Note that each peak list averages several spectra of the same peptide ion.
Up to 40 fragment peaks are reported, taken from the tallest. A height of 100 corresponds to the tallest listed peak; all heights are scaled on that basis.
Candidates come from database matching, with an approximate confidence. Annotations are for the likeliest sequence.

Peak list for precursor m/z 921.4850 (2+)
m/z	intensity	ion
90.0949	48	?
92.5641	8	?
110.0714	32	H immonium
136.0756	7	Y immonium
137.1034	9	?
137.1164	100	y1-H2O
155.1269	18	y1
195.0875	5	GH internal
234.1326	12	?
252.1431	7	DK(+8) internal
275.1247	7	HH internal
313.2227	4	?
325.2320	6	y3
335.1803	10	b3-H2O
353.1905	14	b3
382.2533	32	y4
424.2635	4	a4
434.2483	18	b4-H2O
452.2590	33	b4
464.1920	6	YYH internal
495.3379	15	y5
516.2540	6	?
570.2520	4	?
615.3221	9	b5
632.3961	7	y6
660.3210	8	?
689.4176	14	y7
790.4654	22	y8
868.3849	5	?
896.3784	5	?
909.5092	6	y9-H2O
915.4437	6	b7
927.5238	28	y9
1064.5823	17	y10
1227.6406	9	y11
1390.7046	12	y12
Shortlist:
1) TDK(+8)VYYHHTGHIGGIK(+8) | 99%
Modified residues: a heavy SILAC label on K3 and a heavy SILAC label on K16 | Matched intensity: 80% | Residues whose order the peaks leave open: T1-K3, G14-I15

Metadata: The sample is from Escherichia coli. These are HCD spectra.